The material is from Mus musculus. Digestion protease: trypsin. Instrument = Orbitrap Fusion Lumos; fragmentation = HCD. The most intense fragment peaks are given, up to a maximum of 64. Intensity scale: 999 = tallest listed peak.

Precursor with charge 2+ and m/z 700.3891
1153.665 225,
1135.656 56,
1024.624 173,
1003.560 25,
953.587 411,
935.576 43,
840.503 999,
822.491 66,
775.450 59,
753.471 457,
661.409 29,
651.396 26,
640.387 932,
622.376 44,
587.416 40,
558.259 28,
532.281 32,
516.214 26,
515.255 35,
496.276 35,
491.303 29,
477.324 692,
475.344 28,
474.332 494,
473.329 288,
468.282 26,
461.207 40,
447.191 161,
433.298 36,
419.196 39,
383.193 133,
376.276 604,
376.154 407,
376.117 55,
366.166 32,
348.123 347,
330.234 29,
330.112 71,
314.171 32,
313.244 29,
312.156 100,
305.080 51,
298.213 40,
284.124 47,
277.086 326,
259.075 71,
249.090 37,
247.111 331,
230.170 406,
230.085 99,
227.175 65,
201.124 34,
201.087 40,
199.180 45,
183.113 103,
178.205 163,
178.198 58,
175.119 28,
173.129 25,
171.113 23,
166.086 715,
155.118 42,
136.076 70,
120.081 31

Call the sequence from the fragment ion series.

The precursor appears at m/z 700.3891 with charge 2+; its neutral mass is 1398.764 Da.

y series, C-terminal residue first, counted from water plus a proton (19.018):
y1 376.276: +357.258 = K(+229.16)
y2 477.324: +101.048 = T
y3 640.387: +163.063 = Y
y4 753.471: +113.084 = L/I
y5 840.503: +87.032 = S
y6 953.587: +113.084 = L/I
y7 1024.624: +71.037 = A
y8 1153.665: +129.041 = E
Last y ion to whole peptide (MH+): 246.11 = a gap, perhaps M(+15.99) + V

In the b series, reading runs from the N-terminus and begins at a proton (1.007):
b2 247.111: +246.104 = a gap, perhaps M(+15.99) + V
b3 376.154: +129.043 = E
b4 447.191: +71.037 = A

Together the steps give [gap 246.104]EALSLYTK(tmt), with each open stretch written as its mass. Leu and Ile weigh the same, so both are written L.

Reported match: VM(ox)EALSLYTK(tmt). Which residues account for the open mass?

246.104 Da is VM(ox), whose residues add up to 246.104.
Its calculated mass is 1398.763 Da, and the precursor gives 1398.764.

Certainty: confident
Peak assignments: 136.076 [imm. Y], 173.129 [internal LS-CO], 183.113 [b2-CH4SO], 201.087 [internal EA], 201.124 [internal LS], 230.170 [intact tag], 247.111 [b2], 249.090 [internal M(ox)E-CO], 259.075 [internal M(ox)E-H2O], 277.086 [internal M(ox)E], 312.156 [b3-CH4SO], 314.171 [internal EAL], 330.112 [internal M(ox)EA-H2O], 348.123 [internal M(ox)EA], 376.154 [b3], 376.276 [y1], 383.193 [b4-CH4SO], 419.196 [a4], 447.191 [b4], 461.207 [internal M(ox)EAL], 477.324 [y2], 496.276 [b5-CH4SO], 622.376 [y3-H2O], 640.387 [y3], 753.471 [y4], 822.491 [y5-H2O], 840.503 [y5], 935.576 [y6-H2O], 953.587 [y6], 1024.624 [y7], 1135.656 [y8-H2O], 1153.665 [y8]